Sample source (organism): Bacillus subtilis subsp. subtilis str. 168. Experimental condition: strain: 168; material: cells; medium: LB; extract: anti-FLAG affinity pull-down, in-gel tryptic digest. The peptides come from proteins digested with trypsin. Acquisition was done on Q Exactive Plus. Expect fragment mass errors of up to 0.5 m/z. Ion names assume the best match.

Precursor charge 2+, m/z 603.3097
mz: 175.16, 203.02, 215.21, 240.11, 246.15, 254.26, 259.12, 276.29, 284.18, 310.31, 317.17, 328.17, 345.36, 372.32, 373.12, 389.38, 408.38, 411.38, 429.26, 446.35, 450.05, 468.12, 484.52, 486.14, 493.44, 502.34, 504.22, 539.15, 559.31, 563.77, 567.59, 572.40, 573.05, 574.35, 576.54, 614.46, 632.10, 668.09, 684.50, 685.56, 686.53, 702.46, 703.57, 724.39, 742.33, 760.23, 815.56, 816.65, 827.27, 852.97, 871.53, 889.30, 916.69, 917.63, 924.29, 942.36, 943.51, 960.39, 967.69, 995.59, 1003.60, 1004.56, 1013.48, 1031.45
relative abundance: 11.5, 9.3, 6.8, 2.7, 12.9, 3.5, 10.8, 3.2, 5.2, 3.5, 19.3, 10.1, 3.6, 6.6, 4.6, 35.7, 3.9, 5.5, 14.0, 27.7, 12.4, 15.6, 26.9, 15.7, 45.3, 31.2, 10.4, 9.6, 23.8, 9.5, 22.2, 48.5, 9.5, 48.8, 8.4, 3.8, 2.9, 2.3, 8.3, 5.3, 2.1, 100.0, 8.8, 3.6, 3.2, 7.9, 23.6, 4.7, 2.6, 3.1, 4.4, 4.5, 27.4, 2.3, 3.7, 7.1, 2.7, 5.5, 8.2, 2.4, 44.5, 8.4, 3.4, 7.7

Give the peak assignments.
m/z 246.15: y(2)
m/z 317.17: y(3)
m/z 446.35: y(4)
m/z 574.35: y(5)
m/z 702.46: y(6)
m/z 815.56: y(7)
m/z 408.38: y(7)++
m/z 916.69: y(8)
m/z 1003.60: y(9)
m/z 502.34: y(9)++
m/z 203.02: b(2)
m/z 504.22: b(5)
m/z 889.30: b(8)
m/z 960.39: b(9)
m/z 1031.45: b(10)
m/z 429.26: y(4)-NH3
m/z 684.50: y(6)-H2O
m/z 450.05: y(8)-H2O++
m/z 493.44: y(9)-H2O++
m/z 614.46: b(6)-H2O
m/z 742.33: b(7)-H2O
m/z 871.53: b(8)-H2O
m/z 1013.48: b(10)-H2O
m/z 175.16: y(1) or a(2)
m/z 703.57: y(6) isotope
m/z 816.65: y(7) isotope
m/z 917.63: y(8) isotope
m/z 1004.56: y(9) isotope

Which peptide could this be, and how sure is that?
TTSTLQQEAAR
Confidence: 0.99

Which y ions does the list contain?
y2, y3, y4, y5, y6, y7, y8 and y9.

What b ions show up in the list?
b2, b5, b8, b9 and b10.